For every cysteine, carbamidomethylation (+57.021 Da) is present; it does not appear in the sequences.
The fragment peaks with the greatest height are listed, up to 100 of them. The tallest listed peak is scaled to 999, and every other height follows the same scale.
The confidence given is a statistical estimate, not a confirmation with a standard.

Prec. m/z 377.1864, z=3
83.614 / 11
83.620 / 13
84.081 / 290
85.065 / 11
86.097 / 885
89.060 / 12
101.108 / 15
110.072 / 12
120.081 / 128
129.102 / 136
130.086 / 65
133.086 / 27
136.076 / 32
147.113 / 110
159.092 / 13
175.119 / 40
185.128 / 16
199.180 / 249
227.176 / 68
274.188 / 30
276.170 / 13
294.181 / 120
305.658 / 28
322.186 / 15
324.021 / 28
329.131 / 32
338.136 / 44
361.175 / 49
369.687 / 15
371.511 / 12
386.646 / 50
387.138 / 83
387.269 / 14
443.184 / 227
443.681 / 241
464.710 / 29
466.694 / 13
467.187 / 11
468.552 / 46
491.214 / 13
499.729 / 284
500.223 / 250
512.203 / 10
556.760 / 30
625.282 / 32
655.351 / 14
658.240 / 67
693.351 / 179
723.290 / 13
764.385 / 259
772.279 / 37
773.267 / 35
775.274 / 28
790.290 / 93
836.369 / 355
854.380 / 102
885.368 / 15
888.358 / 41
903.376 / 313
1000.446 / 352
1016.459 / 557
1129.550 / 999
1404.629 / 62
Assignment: LILDVEDFK + a calcium ion in place of two protons (+37.947 Da) (site open)
Chance of being right: 90%
Close rivals: none in contention
Precursor neutral mass: 1128.537 Da
Labelled peaks:
84.081 → immonium K-NH3
86.097 → immonium L/I
101.108 → immonium K
120.081 → immonium F
129.102 → y1-H2O
130.086 → y1-NH3
147.113 → y1
199.180 → a2
227.176 → b2
276.170 → y2-H2O
294.181 → y2
329.131 → y5-H2O^2
338.136 → y5^2
371.511 → prec-NH3^3
386.646 → y6-H2O^2
387.138 → y6-NH3^2
443.184 → y7-H2O^2
443.681 → y7-NH3^2
499.729 → y8-H2O^2
500.223 → y8-NH3^2
658.240 → y5-NH3
772.279 → y6-H2O
773.267 → y6-NH3
790.290 → y6
836.369 → b7
885.368 → y7-H2O
903.376 → y7
1016.459 → y8
1129.550 → prec

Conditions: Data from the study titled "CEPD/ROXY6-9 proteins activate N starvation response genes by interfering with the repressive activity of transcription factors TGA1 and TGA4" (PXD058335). Source organism: Arabidopsis thaliana. Peptides were produced with trypsin as the protease. MS used: Q Exactive HF. The software merged each recognised isotope cluster into one peak at charge 1.